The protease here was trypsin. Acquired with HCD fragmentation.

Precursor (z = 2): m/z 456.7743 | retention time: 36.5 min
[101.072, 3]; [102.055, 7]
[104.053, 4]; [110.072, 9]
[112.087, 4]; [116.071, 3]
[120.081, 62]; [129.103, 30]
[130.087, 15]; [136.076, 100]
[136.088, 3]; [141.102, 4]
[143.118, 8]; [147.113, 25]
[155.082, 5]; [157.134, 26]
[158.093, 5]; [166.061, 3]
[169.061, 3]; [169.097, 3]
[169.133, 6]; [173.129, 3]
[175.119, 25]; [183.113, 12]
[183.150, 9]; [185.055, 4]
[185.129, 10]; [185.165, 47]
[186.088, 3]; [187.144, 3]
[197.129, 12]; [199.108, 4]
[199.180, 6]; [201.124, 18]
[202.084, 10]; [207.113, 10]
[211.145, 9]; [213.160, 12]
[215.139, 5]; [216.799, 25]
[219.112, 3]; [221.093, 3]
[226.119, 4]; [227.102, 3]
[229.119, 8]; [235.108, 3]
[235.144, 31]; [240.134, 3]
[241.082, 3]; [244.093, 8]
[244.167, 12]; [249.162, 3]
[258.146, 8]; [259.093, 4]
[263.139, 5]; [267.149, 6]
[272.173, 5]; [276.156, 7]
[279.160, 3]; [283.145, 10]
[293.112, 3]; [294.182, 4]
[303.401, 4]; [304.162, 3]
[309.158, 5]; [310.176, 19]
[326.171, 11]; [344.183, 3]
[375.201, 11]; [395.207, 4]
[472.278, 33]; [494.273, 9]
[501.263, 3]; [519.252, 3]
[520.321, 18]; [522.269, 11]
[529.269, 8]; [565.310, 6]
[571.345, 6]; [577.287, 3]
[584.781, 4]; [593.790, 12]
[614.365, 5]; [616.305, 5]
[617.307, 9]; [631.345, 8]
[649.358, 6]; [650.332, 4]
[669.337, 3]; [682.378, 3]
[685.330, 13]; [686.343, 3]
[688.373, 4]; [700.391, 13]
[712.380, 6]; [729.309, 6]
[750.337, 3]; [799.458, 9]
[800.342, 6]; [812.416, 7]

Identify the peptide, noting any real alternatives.
IVEVDIPK
Match confidence: secure
Alternatives: none close

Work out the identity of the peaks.
Imm-E (102.055); y1-H2O (129.103); y1-NH3 (130.087); y1 (147.113); a2 (185.165); b2 (213.160); y2 (244.167); y4 (472.278); y5 (571.345); y6-H2O (682.378); y6 (700.391); y7 (799.458)

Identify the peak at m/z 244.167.
The m/z 244.167 peak is y2, meaning the last 2 residues (PK), charge 1+.

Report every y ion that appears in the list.
y1, y2, y4, y5, y6 and y7.

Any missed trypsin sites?
No missed sites.

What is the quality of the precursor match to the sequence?
theoretical_mz=456.7737; error=+1.4 ppm.